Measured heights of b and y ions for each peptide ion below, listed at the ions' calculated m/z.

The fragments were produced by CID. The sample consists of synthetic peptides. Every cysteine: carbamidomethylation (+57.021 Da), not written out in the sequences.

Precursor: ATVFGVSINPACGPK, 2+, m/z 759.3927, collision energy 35
m/z 244.166, Int. 1 y2
m/z 272.160, Int. 1 b3
m/z 301.187, Int. 5 y3
m/z 372.179, Int. 1 y7++
m/z 419.229, Int. 3 b4
m/z 461.218, Int. 5 y4
m/z 472.237, Int. 1 y9++
m/z 476.250, Int. 3 b5
m/z 521.771, Int. 1 y10++
m/z 532.255, Int. 1 y5
m/z 550.282, Int. 1 y11++
m/z 575.319, Int. 16 b6
m/z 623.816, Int. 18 y12++
m/z 629.308, Int. 41 y6
m/z 662.351, Int. 8 b7
m/z 673.350, Int. 10 y13++
m/z 743.350, Int. 100 y7
m/z 775.435, Int. 6 b8
m/z 856.435, Int. 35 y8
m/z 889.478, Int. 15 b9
m/z 943.467, Int. 97 y9
m/z 986.531, Int. 1 b10
m/z 1042.535, Int. 14 y10
m/z 1057.568, Int. 3 b11
m/z 1099.556, Int. 26 y11
m/z 1217.598, Int. 5 b12
m/z 1246.625, Int. 6 y12
m/z 1274.620, Int. 1 b13
m/z 1345.693, Int. 1 y13
m/z 1371.673, Int. 1 b14
m/z 1446.741, Int. 1 y14

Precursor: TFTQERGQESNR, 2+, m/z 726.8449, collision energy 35
m/z 249.123, Int. 12 b2
m/z 289.162, Int. 6 y2
m/z 350.171, Int. 5 b3
m/z 376.194, Int. 88 y3
m/z 410.701, Int. 3 b7++
m/z 423.712, Int. 72 y7++
m/z 488.234, Int. 10 y8++
m/z 505.237, Int. 27 y4
m/z 539.252, Int. 10 b9++
m/z 552.263, Int. 8 y9++
m/z 582.768, Int. 2 b10++
m/z 602.787, Int. 16 y10++
m/z 607.272, Int. 15 b5
m/z 633.295, Int. 10 y5
m/z 639.789, Int. 9 b11++
m/z 676.321, Int. 19 y11++
m/z 690.317, Int. 92 y6
m/z 763.373, Int. 31 b6
m/z 820.395, Int. 8 b7
m/z 846.418, Int. 10 y7
m/z 948.453, Int. 16 b8
m/z 975.460, Int. 2 y8
m/z 1077.496, Int. 100 b9
m/z 1103.519, Int. 2 y9
m/z 1164.528, Int. 7 b10
m/z 1204.567, Int. 1 y10
m/z 1278.571, Int. 42 b11

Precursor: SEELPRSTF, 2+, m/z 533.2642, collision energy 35
m/z 166.086, Int. 3 y1
m/z 217.082, Int. 24 b2
m/z 267.134, Int. 1 y2
m/z 304.164, Int. 1 y5++
m/z 346.124, Int. 29 b3
m/z 354.166, Int. 1 y3
m/z 356.685, Int. 1 b6++
m/z 360.706, Int. 1 y6++
m/z 400.201, Int. 1 b7++
m/z 425.227, Int. 3 y7++
m/z 450.725, Int. 10 b8++
m/z 459.209, Int. 43 b4
m/z 489.748, Int. 1 y8++
m/z 510.267, Int. 5 y4
m/z 556.261, Int. 1 b5
m/z 607.320, Int. 100 y5
m/z 712.362, Int. 3 b6
m/z 720.404, Int. 20 y6
m/z 799.394, Int. 2 b7
m/z 849.446, Int. 33 y7
m/z 900.442, Int. 8 b8

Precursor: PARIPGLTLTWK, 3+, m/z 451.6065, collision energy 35
m/z 147.113, Int. 9 y1
m/z 163.103, Int. 1 b3++
m/z 167.100, Int. 1 y2++
m/z 169.097, Int. 3 b2
m/z 217.624, Int. 1 y3++
m/z 219.645, Int. 3 b4++
m/z 268.171, Int. 8 b5++
m/z 274.166, Int. 6 y4++
m/z 296.682, Int. 40 b6++
m/z 325.198, Int. 34 b3
m/z 333.192, Int. 16 y2
m/z 353.224, Int. 50 b7++
m/z 381.231, Int. 12 y6++
m/z 403.748, Int. 40 b8++
m/z 409.742, Int. 1 y7++
m/z 434.240, Int. 79 y3
m/z 438.282, Int. 26 b4
m/z 458.269, Int. 7 y8++
m/z 460.290, Int. 6 b9++
m/z 510.814, Int. 19 b10++
m/z 514.811, Int. 1 y9++
m/z 535.335, Int. 1 b5
m/z 547.324, Int. 69 y4
m/z 592.357, Int. 67 b6
m/z 592.861, Int. 67 y10++
m/z 603.853, Int. 10 b11++
m/z 628.380, Int. 100 y11++
m/z 648.372, Int. 92 y5
m/z 705.441, Int. 60 b7
m/z 761.456, Int. 5 y6
m/z 806.488, Int. 12 b8
m/z 818.477, Int. 10 y7
m/z 915.530, Int. 2 y8
m/z 919.572, Int. 3 b9
m/z 1020.620, Int. 4 b10
m/z 1028.614, Int. 1 y9

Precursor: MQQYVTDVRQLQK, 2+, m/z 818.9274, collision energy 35
m/z 260.106, Int. 8 b2
m/z 275.171, Int. 3 y2
m/z 386.245, Int. 3 y6++
m/z 388.165, Int. 24 b3
m/z 388.255, Int. 24 y3
m/z 494.283, Int. 2 y8++
m/z 516.314, Int. 9 y4
m/z 551.228, Int. 17 b4
m/z 561.274, Int. 7 b9++
m/z 625.303, Int. 17 b10++
m/z 625.349, Int. 17 y10++
m/z 650.297, Int. 24 b5
m/z 672.415, Int. 47 y5
m/z 681.845, Int. 9 b11++
m/z 689.378, Int. 38 y11++
m/z 745.875, Int. 13 b12++
m/z 751.344, Int. 6 b6
m/z 771.484, Int. 100 y6
m/z 866.371, Int. 14 b7
m/z 886.510, Int. 26 y7
m/z 965.440, Int. 5 b8
m/z 987.558, Int. 71 y8
m/z 1086.627, Int. 38 y9
m/z 1121.541, Int. 15 b9
m/z 1249.599, Int. 45 b10
m/z 1249.690, Int. 45 y10
m/z 1362.683, Int. 28 b11
m/z 1377.749, Int. 15 y11
m/z 1490.742, Int. 17 b12
m/z 1505.807, Int. 1 y12

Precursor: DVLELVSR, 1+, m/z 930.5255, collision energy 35
m/z 262.151, Int. 1 y2
m/z 328.187, Int. 4 b3
m/z 361.219, Int. 1 y3
m/z 457.229, Int. 15 b4
m/z 474.303, Int. 24 y4
m/z 570.313, Int. 11 b5
m/z 603.346, Int. 2 y5
m/z 669.382, Int. 4 b6
m/z 716.430, Int. 4 y6
m/z 756.414, Int. 1 b7
m/z 815.499, Int. 100 y7

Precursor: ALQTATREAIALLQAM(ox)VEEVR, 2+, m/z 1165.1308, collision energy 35
m/z 403.230, Int. 27 y3
m/z 414.235, Int. 3 b4
m/z 485.272, Int. 3 b5
m/z 528.296, Int. 9 b10++
m/z 532.273, Int. 11 y4
m/z 563.814, Int. 5 b11++
m/z 586.320, Int. 4 b6
m/z 602.324, Int. 10 y10++
m/z 620.356, Int. 4 b12++
m/z 631.341, Int. 8 y5
m/z 676.898, Int. 12 b13++
m/z 694.384, Int. 56 y12++
m/z 742.421, Int. 17 b7
m/z 776.446, Int. 10 b15++
m/z 778.376, Int. 13 y6
m/z 794.424, Int. 9 y14++
m/z 849.413, Int. 11 y7
m/z 871.463, Int. 100 b8
m/z 872.475, Int. 41 y15++
m/z 899.498, Int. 10 b17++
m/z 942.500, Int. 18 b9
m/z 958.517, Int. 23 y17++
m/z 964.019, Int. 10 b18++
m/z 977.472, Int. 36 y8
m/z 1009.041, Int. 20 y18++
m/z 1028.541, Int. 32 b19++
m/z 1055.584, Int. 49 b10
m/z 1073.070, Int. 24 y19++
m/z 1078.075, Int. 15 b20++
m/z 1090.556, Int. 79 y9
m/z 1126.621, Int. 40 b11
m/z 1129.612, Int. 24 y20++
m/z 1203.640, Int. 17 y10
m/z 1239.706, Int. 36 b12
m/z 1274.677, Int. 31 y11
m/z 1352.790, Int. 35 b13
m/z 1387.761, Int. 9 y12
m/z 1458.798, Int. 66 y13
m/z 1480.848, Int. 25 b14
m/z 1551.885, Int. 26 b15
m/z 1587.841, Int. 17 y14
m/z 1698.921, Int. 7 b16
m/z 1743.942, Int. 54 y15
m/z 1797.989, Int. 6 b17
m/z 1844.990, Int. 3 y16
m/z 1916.027, Int. 2 y17
m/z 1927.032, Int. 21 b18

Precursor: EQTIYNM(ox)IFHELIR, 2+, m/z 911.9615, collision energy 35
m/z 258.108, Int. 1 b2
m/z 288.203, Int. 5 y2
m/z 359.156, Int. 3 b3
m/z 401.287, Int. 24 y3
m/z 472.240, Int. 3 b4
m/z 530.330, Int. 42 y4
m/z 537.792, Int. 4 y8++
m/z 594.813, Int. 9 y9++
m/z 635.304, Int. 5 b5
m/z 647.300, Int. 3 b10++
m/z 667.389, Int. 78 y5
m/z 676.345, Int. 34 y10++
m/z 732.887, Int. 33 y11++
m/z 749.346, Int. 2 b6
m/z 768.364, Int. 7 b12++
m/z 783.411, Int. 77 y12++
m/z 814.457, Int. 98 y6
m/z 847.440, Int. 24 y13++
m/z 896.382, Int. 10 b7
m/z 927.541, Int. 44 y7
m/z 1009.466, Int. 7 b8
m/z 1074.576, Int. 17 y8
m/z 1156.534, Int. 2 b9
m/z 1188.619, Int. 72 y9
m/z 1293.593, Int. 26 b10
m/z 1351.683, Int. 100 y10
m/z 1422.636, Int. 21 b11
m/z 1464.767, Int. 8 y11
m/z 1535.720, Int. 12 b12
m/z 1565.814, Int. 11 y12
m/z 1648.804, Int. 24 b13

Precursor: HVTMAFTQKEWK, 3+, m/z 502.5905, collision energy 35
m/z 147.113, Int. 2 y1
m/z 235.115, Int. 1 b4++
m/z 237.135, Int. 31 b2
m/z 295.668, Int. 2 y4++
m/z 333.192, Int. 100 y2
m/z 338.182, Int. 2 b3
m/z 344.168, Int. 3 b6++
m/z 359.698, Int. 1 y5++
m/z 394.692, Int. 6 b7++
m/z 410.222, Int. 12 y6++
m/z 458.721, Int. 2 b8++
m/z 462.235, Int. 6 y3
m/z 469.223, Int. 6 b4
m/z 483.756, Int. 15 y7++
m/z 519.274, Int. 6 y8++
m/z 522.768, Int. 4 b9++
m/z 540.260, Int. 28 b5
m/z 584.795, Int. 5 y9++
m/z 587.290, Int. 80 b10++
m/z 590.330, Int. 14 y4
m/z 635.318, Int. 75 y10++
m/z 680.329, Int. 13 b11++
m/z 684.853, Int. 25 y11++
m/z 687.328, Int. 22 b6
m/z 718.388, Int. 9 y5
m/z 788.376, Int. 4 b7
m/z 819.436, Int. 14 y6
m/z 916.435, Int. 10 b8
m/z 966.504, Int. 3 y7
m/z 1037.542, Int. 4 y8
m/z 1044.530, Int. 2 b9
m/z 1168.582, Int. 1 y9

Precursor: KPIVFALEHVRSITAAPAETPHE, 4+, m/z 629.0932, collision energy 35
m/z 226.155, Int. 1 b2
m/z 242.114, Int. 1 y4++
m/z 285.119, Int. 2 y2
m/z 293.192, Int. 1 b5++
m/z 306.635, Int. 1 y5++
m/z 339.239, Int. 1 b3
m/z 342.153, Int. 1 y6++
m/z 378.894, Int. 1 b10+++
m/z 382.172, Int. 7 y3
m/z 385.252, Int. 1 b7++
m/z 390.680, Int. 41 y7++
m/z 426.198, Int. 4 y8++
m/z 430.928, Int. 1 b11+++
m/z 438.307, Int. 1 b4
m/z 459.938, Int. 1 b12+++
m/z 483.220, Int. 3 y4
m/z 497.633, Int. 1 b13+++
m/z 512.241, Int. 1 y10++
m/z 518.303, Int. 1 b9++
m/z 531.315, Int. 3 b14+++
m/z 539.278, Int. 1 y15+++
m/z 554.995, Int. 21 b15+++
m/z 567.837, Int. 1 b10++
m/z 568.783, Int. 1 y11++
m/z 578.674, Int. 100 b16+++
m/z 582.292, Int. 1 y16+++
m/z 585.376, Int. 1 b5
m/z 611.024, Int. 6 b17+++
m/z 612.262, Int. 8 y5
m/z 612.299, Int. 8 y12++
m/z 619.987, Int. 3 y17+++
m/z 634.703, Int. 1 b18+++
m/z 656.413, Int. 1 b6
m/z 677.718, Int. 4 b19+++
m/z 683.299, Int. 9 y6
m/z 689.404, Int. 1 b12++
m/z 690.349, Int. 1 y13++
m/z 692.688, Int. 1 y19+++
m/z 711.400, Int. 2 b20+++
m/z 739.884, Int. 1 y14++
m/z 745.946, Int. 3 b13++
m/z 763.406, Int. 2 y21+++
m/z 769.497, Int. 1 b7
m/z 780.352, Int. 38 y7
m/z 789.438, Int. 18 b22+++
m/z 795.757, Int. 20 y22+++
m/z 808.413, Int. 1 y15++
m/z 831.988, Int. 20 b15++
m/z 851.389, Int. 2 y8
m/z 867.507, Int. 93 b16++
m/z 898.540, Int. 1 b8
m/z 922.427, Int. 1 y9
m/z 951.552, Int. 1 b18++
m/z 1016.073, Int. 1 b19++
m/z 1023.474, Int. 1 y10
m/z 1035.599, Int. 1 b9
m/z 1038.529, Int. 1 y19++
m/z 1066.597, Int. 1 b20++
m/z 1088.063, Int. 1 y20++
m/z 1134.667, Int. 1 b10
m/z 1136.558, Int. 1 y11
m/z 1144.605, Int. 1 y21++
m/z 1193.132, Int. 1 y22++

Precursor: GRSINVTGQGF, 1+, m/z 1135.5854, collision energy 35
m/z 351.166, Int. 6 y3
m/z 408.188, Int. 5 y4
m/z 414.246, Int. 21 b4
m/z 509.235, Int. 19 y5
m/z 528.289, Int. 28 b5
m/z 608.304, Int. 17 y6
m/z 627.357, Int. 15 b6
m/z 722.347, Int. 16 y7
m/z 728.405, Int. 20 b7
m/z 785.426, Int. 33 b8
m/z 835.431, Int. 8 y8
m/z 913.485, Int. 46 b9
m/z 922.463, Int. 3 y9
m/z 970.506, Int. 100 b10
m/z 1078.564, Int. 12 y10

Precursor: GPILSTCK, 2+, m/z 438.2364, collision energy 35
m/z 147.113, Int. 2 y1
m/z 155.081, Int. 19 b2
m/z 248.115, Int. 1 y4++
m/z 268.166, Int. 33 b3
m/z 307.143, Int. 3 y2
m/z 361.199, Int. 6 y6++
m/z 381.250, Int. 35 b4
m/z 408.191, Int. 18 y3
m/z 409.726, Int. 10 y7++
m/z 468.282, Int. 8 b5
m/z 495.223, Int. 99 y4
m/z 569.329, Int. 1 b6
m/z 608.307, Int. 100 y5
m/z 721.391, Int. 25 y6
m/z 729.360, Int. 2 b7
m/z 818.444, Int. 1 y7